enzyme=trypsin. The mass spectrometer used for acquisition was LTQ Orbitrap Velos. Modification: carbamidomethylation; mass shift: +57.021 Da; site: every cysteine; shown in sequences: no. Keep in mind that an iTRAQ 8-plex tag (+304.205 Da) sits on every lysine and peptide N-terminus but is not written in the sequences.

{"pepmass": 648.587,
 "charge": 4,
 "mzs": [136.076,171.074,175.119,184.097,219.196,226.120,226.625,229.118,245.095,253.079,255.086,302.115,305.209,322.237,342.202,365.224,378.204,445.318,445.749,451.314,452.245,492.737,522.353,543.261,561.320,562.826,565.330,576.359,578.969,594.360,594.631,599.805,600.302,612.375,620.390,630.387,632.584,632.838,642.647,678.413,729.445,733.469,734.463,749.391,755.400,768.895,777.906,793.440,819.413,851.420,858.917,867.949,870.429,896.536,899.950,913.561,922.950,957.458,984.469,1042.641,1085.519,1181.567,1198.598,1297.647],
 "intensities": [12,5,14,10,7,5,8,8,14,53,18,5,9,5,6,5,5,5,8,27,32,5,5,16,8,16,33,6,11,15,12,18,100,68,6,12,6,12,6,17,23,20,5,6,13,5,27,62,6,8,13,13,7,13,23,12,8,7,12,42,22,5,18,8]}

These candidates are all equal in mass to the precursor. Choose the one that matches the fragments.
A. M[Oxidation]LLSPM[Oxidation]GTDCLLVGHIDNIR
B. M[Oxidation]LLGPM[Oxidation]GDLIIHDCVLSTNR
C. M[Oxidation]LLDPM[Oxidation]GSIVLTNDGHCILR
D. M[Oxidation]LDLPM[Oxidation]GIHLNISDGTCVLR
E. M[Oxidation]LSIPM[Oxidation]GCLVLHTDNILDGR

Answer: C, M[Oxidation]LLDPM[Oxidation]GSIVLTNDGHCILR. The b and y ions that match come to 5 for A, 5 for B, 23 for C, 9 for D and 3 for E.

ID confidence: very strong, 99%
Ions assigned:
175.119: y1
561.320: y4
755.400: y6
378.204: y6++
870.429: y7
984.469: y8
492.737: y8++
1085.519: y9
543.261: y9++
1198.598: y10
599.805: y10++
1297.647: y11
749.391: y13++
777.906: y14++
851.420: y15++
899.950: y16++
600.302: y16+++
957.458: y17++
452.245: b1
565.330: b2
678.413: b3
793.440: b4
1181.567: b8
768.895: y14-H2O++
867.949: y16-CH4SO++
729.445: b4-CH4SO
632.584: precursor-CH4SO++++
229.118: int LD
245.095: int PM[Oxidation]
302.115: int PM[Oxidation]G
342.202: int LLD
632.838: precursor-CH4SO++++ isotope